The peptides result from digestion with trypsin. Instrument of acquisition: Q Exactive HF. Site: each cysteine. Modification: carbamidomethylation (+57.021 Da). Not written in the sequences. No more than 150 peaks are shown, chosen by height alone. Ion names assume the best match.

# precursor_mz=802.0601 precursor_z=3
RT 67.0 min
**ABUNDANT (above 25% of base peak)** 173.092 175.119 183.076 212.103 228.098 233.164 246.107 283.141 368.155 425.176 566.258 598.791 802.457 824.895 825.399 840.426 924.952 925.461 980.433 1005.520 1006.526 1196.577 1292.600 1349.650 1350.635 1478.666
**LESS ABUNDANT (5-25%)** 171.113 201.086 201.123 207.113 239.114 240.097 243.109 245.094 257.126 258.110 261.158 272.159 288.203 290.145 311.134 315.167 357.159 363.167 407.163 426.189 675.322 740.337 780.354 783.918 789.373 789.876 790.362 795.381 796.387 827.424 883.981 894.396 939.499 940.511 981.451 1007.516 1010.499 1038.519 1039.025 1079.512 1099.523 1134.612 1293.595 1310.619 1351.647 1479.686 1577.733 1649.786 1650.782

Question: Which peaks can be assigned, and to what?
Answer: 175.119 y1 | 290.145 y2 | 566.258 y4 | 780.354 y6 | 980.433 y8 | 1292.600 y11 | 1349.650 y12 | 675.322 y12 2+ | 1478.666 y13 | 1577.733 y14 | 789.373 y14 2+ | 824.895 y15 2+ | 924.952 y17 2+ | 1038.519 y20 2+ | 201.086 b2 | 258.110 b3 | 827.424 b10 | 183.076 b2-H2O | 240.097 b3-H2O | 311.134 b4-H2O | 368.155 b5-H2O | 425.176 b6-H2O | 173.092 a2 | 171.113 GL internal | 201.123 LS internal | 243.109 GAGG internal | 257.126 AGAG internal | 272.159 SIA internal | 315.167 GGLS internal | 789.876 y14 2+ M+1 | 825.399 y15 2+ M+1 | 925.461 y17 2+ M+1 | 1039.025 y20 2+ M+1 | 1293.595 y11 M+1

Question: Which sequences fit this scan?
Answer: EAGAGGLSIAVEGPSKAEVDFEDR
Assignment confidence: confident

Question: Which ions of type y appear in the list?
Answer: y1, y2, y4, y6, y8, y11, y12, y13, y14, y15, y17 and y20.

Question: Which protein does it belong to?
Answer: Uncharacterized protein (DPMN_118122, A0A9D4JN80), residues 3460 to 3483.